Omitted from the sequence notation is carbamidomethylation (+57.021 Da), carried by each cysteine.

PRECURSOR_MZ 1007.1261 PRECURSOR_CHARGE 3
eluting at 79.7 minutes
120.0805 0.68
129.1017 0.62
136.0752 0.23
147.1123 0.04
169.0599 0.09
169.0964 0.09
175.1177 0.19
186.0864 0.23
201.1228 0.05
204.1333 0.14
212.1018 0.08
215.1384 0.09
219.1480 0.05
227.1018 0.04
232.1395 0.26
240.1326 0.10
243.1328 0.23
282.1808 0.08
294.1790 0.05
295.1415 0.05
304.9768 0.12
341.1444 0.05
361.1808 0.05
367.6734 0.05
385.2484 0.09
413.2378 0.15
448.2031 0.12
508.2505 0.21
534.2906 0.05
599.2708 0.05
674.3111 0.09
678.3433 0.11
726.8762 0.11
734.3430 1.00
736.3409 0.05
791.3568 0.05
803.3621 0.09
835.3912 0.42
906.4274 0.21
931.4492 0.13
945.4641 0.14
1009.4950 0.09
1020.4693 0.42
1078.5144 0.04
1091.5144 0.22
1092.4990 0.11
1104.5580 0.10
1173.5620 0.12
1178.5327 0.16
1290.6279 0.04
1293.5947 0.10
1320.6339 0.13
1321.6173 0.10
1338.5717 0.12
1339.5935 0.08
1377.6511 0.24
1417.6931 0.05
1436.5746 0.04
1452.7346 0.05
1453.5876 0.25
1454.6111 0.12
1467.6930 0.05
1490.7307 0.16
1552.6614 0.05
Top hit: LEKPNEGYLEFFVDCSANATPEFEGR [secure]
Elemental formula: C134H195N33O45S
Precursor error: -4.7 ppm
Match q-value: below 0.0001
Source protein: Exosome complex exonuclease RRP42 (Exosc7, Q9D0M0)
Position in protein: 71-96
Measured neutral mass: 3018.356 Da
Peak labels:
ion	m/z
y1	175.1177
y2	232.1395
y3	361.1808
y4	508.2505
y6	734.3430
y6++	367.6734
y7	835.3912
y8	906.4274
y9	1020.4693
y10	1091.5144
y11	1178.5327
y12	1338.5717
y13	1453.5876
y14	1552.6614
b2	243.1328
b8	931.4492
b10	1173.5620
b11	1320.6339
b12	1467.6930
y13-NH3	1436.5746
a2	215.1384
internal AN	186.0864
internal PN	212.1018
internal PE	227.1018
internal FF	295.1415
internal PNE	341.1444
internal PNEGYL	674.3111
immonium F	120.0805
immonium Y	136.0752

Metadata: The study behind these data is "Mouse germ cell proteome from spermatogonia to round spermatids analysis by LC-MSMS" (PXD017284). The biological material was derived from Mus musculus. Recorded for this sample: material: male germ cells; fraction: fraction 1. Digestion was done with trypsin. The fragmentation method was HCD, and the measurements were made on Q Exactive HF.